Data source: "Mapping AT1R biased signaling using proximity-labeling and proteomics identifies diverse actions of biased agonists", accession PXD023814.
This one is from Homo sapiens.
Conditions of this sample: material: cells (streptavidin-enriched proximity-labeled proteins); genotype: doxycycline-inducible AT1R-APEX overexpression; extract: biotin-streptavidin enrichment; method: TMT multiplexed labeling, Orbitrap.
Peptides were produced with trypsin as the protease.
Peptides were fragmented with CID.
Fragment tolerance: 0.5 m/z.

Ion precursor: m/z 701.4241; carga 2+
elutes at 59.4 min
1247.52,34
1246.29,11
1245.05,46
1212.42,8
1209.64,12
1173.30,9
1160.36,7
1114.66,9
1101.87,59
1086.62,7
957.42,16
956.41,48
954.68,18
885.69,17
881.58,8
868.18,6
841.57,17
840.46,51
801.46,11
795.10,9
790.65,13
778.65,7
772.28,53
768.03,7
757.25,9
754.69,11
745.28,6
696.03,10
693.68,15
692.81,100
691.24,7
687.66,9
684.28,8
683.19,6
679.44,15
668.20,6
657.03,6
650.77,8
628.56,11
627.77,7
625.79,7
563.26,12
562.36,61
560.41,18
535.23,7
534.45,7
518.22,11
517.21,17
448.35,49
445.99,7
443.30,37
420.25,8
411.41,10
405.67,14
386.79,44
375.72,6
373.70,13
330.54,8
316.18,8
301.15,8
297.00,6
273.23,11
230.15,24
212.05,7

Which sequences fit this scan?
[TMT6plex]-AFNPLLAGTIR
Conf.: very strong, 99%

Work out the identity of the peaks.
273.23 is a1 | 301.15 is b1 | 420.25 is a2 | 448.35 is b2 | 517.21 is y5 | 534.45 is a3 | 562.36 is b3 | 563.26 is b3 13C | 692.81 is p-H2O^2+ | 772.28 is b5 | 840.46 is y8 | 841.57 is y8 13C | 885.69 is b6 | 954.68 is y9 | 956.41 is b7 | 957.42 is b7 13C | 1086.62 is a9 | 1101.87 is y10 | 1114.66 is b9 | 1209.64 is b10-H2O

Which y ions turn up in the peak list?
y5, y8, y9 and y10.

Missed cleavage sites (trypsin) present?
No missed sites.